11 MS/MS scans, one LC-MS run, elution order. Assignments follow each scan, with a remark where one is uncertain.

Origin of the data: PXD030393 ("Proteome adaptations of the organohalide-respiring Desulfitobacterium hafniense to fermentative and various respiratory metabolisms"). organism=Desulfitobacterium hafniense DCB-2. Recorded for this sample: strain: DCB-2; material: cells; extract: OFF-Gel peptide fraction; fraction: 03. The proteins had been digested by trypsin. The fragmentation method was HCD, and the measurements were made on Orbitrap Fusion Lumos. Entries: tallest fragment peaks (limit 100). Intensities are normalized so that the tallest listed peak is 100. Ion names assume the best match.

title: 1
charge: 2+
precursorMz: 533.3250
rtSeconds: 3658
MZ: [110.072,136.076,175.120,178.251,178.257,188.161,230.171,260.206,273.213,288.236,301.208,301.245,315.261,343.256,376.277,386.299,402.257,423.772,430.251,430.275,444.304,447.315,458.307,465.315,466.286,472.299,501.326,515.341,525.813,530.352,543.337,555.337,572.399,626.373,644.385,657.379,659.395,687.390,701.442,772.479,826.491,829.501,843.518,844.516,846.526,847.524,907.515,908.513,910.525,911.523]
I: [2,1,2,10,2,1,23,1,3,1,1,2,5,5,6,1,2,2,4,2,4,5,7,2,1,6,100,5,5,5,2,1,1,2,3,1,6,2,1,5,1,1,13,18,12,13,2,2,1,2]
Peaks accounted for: no ion series assigned
Best candidate: not identified

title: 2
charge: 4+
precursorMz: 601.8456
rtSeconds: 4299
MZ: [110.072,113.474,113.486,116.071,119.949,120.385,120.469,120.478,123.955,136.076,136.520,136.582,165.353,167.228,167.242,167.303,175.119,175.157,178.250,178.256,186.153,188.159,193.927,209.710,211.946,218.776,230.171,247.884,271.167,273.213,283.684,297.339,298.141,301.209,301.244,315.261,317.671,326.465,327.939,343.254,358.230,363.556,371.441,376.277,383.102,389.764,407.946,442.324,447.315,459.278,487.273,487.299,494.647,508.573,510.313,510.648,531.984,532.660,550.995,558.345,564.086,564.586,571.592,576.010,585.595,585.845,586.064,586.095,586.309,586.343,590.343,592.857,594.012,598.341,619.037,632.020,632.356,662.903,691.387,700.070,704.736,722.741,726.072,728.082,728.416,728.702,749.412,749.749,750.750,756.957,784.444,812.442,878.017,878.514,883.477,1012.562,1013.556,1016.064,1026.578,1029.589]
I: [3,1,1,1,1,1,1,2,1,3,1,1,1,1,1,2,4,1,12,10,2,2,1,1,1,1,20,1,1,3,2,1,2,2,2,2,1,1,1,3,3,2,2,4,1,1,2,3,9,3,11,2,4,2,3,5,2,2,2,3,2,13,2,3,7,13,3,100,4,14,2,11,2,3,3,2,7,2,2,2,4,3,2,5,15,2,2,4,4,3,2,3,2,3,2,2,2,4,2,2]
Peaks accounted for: 376.277 is y1 +K(+229.16), 447.315 is y2 +A, 691.387 is y4 +ED, 301.209 is b1 +(+229.16)-A, 358.230 is b2 +G, 487.273 is b3 +E, 586.343 is b4 +V, 812.442 is b6 +PE, 883.477 is b7 +A, 273.213 is a1, 459.278 is a3, 558.345 is a4, 784.444 is a6, 585.845 is p-CH4SO^4, 230.171 is intact tag
Best candidate: (+229.16)-AGEVPEAIRK(+229.16)GM(+15.99)EDAK(+229.16)
ID confidence: fairly confident, 90%
Elemental formula: C95[13C]12H181N24[15N]3O32S | Bond coverage: 9 of 15 | Source protein: Small ribosomal subunit protein uS5 (rpsE, B8G1Y3)

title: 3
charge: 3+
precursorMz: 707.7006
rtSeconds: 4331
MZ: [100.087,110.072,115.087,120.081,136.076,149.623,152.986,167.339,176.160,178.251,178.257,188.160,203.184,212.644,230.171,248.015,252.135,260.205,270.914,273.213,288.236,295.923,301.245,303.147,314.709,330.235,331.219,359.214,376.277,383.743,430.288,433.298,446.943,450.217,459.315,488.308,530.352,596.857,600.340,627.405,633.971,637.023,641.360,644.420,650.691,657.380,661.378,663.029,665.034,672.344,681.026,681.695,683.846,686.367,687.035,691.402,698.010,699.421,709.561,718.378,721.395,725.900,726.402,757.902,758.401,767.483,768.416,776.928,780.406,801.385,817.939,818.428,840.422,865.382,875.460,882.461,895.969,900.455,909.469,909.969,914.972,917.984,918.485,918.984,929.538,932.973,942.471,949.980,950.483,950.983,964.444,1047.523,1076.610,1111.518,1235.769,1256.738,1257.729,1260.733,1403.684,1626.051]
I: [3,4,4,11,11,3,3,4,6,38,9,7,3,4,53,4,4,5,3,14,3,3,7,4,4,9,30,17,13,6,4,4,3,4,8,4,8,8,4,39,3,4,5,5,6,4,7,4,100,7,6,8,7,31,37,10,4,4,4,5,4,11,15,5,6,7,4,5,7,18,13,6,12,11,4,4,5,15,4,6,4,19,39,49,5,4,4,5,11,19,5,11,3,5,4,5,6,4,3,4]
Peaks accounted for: 376.277 is y1 +K(+229.16), 691.402 is y4 +PAM(+15.99), 757.902 is y10^2, 359.214 is b1 +(+229.16)-E, 865.382 is b5, 964.444 is b6 +V, 1111.518 is b7 +F, 459.315 is y2-CH4SO, 530.352 is y3-CH4SO, 627.405 is y4-CH4SO, 725.900 is y10-CH4SO^2, 672.344 is b4-CH4SO, 801.385 is b5-CH4SO, 900.455 is b6-CH4SO, 1047.523 is b7-CH4SO, 331.219 is a1, 686.367 is p-CH4SO^3, 120.081 is immonium F, 136.076 is immonium Y, 230.171 is intact tag, 726.402 is y10-CH4SO^2 isotope, 758.401 is y10^2 isotope
Best candidate: (+229.16)-EM(+15.99)TEEVFYRPAM(+15.99)K(+229.16)
ID confidence: tentative, 55%
Lower-ranked matches: something unlisted (tentative, 45%)

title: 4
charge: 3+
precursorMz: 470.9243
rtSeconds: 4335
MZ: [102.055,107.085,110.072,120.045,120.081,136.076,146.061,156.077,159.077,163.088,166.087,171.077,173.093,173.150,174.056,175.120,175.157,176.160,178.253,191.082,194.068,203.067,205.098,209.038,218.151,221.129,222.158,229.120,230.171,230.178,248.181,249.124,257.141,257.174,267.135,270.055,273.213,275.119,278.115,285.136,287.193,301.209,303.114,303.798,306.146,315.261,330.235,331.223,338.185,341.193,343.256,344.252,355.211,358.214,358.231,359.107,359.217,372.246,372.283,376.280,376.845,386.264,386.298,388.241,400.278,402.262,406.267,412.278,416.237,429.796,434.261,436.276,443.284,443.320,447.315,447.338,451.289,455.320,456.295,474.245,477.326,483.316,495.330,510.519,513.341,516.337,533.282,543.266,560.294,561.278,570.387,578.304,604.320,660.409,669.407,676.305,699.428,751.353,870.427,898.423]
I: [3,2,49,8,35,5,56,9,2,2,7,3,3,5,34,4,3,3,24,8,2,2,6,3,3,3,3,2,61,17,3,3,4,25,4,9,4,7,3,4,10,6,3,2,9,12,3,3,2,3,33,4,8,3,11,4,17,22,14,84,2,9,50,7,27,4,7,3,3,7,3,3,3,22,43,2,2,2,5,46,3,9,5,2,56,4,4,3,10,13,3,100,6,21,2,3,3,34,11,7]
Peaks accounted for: no ion series assigned
Best candidate: no confident match

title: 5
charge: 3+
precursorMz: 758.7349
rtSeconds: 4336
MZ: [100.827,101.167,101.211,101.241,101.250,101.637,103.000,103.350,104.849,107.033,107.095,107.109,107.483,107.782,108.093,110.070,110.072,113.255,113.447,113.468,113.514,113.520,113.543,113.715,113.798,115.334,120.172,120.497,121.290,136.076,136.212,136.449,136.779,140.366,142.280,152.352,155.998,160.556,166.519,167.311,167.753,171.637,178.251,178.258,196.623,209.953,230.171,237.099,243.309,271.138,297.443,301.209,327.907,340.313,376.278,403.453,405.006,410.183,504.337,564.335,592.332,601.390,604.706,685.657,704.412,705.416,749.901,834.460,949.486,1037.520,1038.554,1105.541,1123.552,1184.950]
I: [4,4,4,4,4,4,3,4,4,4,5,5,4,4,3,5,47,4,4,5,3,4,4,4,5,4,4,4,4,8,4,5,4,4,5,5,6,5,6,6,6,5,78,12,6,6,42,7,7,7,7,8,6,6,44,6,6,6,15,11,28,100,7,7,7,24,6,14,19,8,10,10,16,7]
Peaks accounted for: 376.278 is y1 +K(+229.16), 504.337 is y2 +Q, 601.390 is y3 +P, 1038.554 is y7, 301.209 is b1 +(+229.16)-A, 592.332 is b4 +AGY, 705.416 is b5 +L, 834.460 is b6 +E, 949.486 is b7 +D, 1123.552 is b9 +SS, 1105.541 is b9-H2O, 564.335 is a4, 110.072 is immonium H, 136.076 is immonium Y, 230.171 is intact tag
Best candidate: (+229.16)-AAGYLEDSSLNEGHPQK(+229.16)
ID confidence: confident, 99%
Elemental formula: C93[13C]8H158N24[15N]2O33 | Bond coverage: 10 of 16 | Source protein: Transcriptional regulator, XRE family (Dhaf_1142, B8G0Y6)

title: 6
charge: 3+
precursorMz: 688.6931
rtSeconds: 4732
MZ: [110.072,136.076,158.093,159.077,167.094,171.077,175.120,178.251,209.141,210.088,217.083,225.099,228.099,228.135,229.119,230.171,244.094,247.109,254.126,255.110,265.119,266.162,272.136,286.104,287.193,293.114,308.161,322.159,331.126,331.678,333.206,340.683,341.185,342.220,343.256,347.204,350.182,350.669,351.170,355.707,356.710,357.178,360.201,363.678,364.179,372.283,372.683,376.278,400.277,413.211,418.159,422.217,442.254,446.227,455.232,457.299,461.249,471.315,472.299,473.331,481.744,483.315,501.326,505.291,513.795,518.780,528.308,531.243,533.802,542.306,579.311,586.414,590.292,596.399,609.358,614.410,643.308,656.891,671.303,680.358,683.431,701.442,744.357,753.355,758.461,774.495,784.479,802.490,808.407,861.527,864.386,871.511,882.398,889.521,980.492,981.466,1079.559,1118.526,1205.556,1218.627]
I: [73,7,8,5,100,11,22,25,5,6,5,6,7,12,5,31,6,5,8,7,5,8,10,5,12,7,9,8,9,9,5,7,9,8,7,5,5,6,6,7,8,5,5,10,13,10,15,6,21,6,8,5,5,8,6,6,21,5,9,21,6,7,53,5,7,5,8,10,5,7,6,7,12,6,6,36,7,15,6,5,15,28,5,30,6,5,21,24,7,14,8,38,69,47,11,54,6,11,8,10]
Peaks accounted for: no ion series assigned
Best candidate: unknown

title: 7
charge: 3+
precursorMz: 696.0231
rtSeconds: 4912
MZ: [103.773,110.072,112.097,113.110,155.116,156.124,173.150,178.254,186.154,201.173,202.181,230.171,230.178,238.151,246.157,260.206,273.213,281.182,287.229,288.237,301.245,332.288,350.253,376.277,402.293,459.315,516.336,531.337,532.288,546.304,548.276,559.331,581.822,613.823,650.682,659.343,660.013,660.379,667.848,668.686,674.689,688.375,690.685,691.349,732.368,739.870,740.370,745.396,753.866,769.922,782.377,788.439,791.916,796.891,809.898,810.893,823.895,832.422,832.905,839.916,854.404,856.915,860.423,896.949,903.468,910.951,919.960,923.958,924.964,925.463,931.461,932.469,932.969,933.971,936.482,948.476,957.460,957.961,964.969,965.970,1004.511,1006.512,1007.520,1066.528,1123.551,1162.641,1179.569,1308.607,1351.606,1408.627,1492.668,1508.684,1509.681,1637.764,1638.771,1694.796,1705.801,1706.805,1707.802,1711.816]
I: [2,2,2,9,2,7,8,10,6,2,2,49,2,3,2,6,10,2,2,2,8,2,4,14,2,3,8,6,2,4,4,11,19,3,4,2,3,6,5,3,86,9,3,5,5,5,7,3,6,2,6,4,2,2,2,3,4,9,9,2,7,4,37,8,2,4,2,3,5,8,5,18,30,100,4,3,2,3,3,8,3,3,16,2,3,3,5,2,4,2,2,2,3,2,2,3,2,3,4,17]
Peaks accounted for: no ion series assigned
Best candidate: no reliable match

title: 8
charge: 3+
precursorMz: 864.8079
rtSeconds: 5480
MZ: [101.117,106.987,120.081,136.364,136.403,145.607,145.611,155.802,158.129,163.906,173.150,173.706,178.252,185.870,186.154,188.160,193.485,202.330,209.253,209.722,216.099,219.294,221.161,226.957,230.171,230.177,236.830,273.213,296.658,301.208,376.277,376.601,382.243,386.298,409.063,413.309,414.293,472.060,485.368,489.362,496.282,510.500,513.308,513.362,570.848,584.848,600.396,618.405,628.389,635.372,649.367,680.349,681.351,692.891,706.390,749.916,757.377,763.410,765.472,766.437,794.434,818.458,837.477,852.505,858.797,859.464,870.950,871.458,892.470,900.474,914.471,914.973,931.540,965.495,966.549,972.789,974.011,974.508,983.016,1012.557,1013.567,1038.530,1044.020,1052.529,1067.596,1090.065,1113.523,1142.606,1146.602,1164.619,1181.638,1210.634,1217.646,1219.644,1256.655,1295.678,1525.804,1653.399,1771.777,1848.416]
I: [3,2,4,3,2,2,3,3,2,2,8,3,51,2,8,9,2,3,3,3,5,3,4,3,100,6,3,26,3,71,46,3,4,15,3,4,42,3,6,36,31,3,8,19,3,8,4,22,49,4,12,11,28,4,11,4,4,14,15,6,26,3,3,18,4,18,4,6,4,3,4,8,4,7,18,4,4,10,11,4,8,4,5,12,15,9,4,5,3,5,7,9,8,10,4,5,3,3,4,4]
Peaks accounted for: no ion series assigned
Best candidate: unknown

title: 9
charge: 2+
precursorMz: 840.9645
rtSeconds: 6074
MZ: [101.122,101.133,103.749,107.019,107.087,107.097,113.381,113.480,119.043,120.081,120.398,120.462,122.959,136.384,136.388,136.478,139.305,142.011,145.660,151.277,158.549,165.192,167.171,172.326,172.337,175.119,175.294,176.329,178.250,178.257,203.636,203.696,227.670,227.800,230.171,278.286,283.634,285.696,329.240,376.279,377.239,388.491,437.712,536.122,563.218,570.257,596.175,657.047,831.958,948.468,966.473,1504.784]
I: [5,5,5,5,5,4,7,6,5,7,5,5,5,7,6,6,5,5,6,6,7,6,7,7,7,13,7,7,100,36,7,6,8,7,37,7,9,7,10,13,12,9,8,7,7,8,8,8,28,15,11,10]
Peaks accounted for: no ion series assigned
Best candidate: no peptide assigned

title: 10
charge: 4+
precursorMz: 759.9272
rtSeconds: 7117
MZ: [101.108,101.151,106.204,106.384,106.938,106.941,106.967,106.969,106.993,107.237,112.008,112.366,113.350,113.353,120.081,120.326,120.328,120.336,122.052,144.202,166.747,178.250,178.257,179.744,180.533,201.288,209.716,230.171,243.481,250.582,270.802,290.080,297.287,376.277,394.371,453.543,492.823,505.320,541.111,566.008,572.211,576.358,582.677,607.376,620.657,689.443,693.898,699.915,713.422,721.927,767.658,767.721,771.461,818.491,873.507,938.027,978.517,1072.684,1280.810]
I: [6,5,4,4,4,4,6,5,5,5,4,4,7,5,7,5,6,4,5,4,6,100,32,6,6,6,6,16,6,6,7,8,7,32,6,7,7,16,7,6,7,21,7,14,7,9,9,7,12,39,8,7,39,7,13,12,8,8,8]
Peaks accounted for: 376.277 is y1 +K(+229.16), 505.320 is y2 +E, 576.358 is y3 +A, 689.443 is y4 +L, 818.491 is y5 +E, 978.517 is y6 +C(+57.02), 607.376 is b7^2, 721.927 is b9^2 +TQ, 771.461 is b10^2 +V, 873.507 is b12^2 +FG, 938.027 is b13^2 +E, 120.081 is immonium F, 230.171 is intact tag
Best candidate: (+229.16)-K(+229.16)PAPPTYTQVFGEALC(+57.02)ELAEK(+229.16)
ID confidence: confident, 99%
Elemental formula: C130[13C]12H225N28[15N]3O39S | Bond coverage: 11 of 20 | Source protein: 1-deoxy-D-xylulose-5-phosphate synthase (dxs, B8FQ45)

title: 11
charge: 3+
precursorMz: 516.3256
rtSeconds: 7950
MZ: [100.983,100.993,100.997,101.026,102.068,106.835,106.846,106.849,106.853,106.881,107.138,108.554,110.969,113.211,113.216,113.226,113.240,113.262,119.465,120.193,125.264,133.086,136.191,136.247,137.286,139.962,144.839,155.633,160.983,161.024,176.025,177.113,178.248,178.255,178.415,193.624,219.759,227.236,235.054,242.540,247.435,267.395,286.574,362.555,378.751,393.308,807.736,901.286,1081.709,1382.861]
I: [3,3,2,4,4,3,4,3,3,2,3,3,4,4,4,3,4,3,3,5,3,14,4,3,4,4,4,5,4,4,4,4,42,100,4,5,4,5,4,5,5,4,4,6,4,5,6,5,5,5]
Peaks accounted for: no ion series assigned
Best candidate: no peptide assigned